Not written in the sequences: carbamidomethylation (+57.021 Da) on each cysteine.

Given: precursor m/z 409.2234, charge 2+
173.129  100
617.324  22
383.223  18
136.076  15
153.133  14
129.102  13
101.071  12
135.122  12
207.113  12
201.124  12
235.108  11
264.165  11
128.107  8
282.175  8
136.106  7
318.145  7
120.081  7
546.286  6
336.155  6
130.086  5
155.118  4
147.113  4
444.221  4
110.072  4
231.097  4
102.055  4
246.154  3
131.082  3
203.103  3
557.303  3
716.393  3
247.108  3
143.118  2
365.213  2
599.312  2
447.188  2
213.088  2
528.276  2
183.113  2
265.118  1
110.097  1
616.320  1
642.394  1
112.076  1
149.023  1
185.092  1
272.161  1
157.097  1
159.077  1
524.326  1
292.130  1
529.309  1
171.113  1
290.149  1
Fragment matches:
| m/z | ion |
|---|---|
| 153.133 | y1 +K(+6.02) |
| 282.175 | y2 +E |
| 383.223 | y3 +T |
| 546.286 | y4 +Y |
| 617.324 | y5 +A |
| 716.393 | y6 +V |
| 201.124 | b2 +TV |
| 272.161 | b3 +A |
| 135.122 | y1-H2O |
| 136.106 | y1-NH3 |
| 264.165 | y2-H2O |
| 365.213 | y3-H2O |
| 528.276 | y4-H2O |
| 599.312 | y5-H2O |
| 183.113 | b2-H2O |
| 173.129 | a2 |
| 143.118 | int VA-CO |
| 171.113 | int VA |
| 203.103 | int TE-CO |
| 207.113 | int AY-CO |
| 213.088 | int TE-H2O |
| 231.097 | int TE |
| 235.108 | int AY |
| 247.108 | int YT-H2O |
| 265.118 | int YT |
| 318.145 | int AYT-H2O |
| 336.155 | int AYT |
| 102.055 | imm(E) |
| 136.076 | imm(Y) |
Candidate peptides:
#1 TVAYTEK(+6.02), probability 0.99
Elemental formula: C30[13C]6H58N8O13 | Observed mass: 816.432 Da | Order not shown by the fragments: none

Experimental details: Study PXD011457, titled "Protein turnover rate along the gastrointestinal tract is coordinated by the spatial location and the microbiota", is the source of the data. organism=Mus musculus. Digestion was done with trypsin. The experiment used HCD for fragmentation.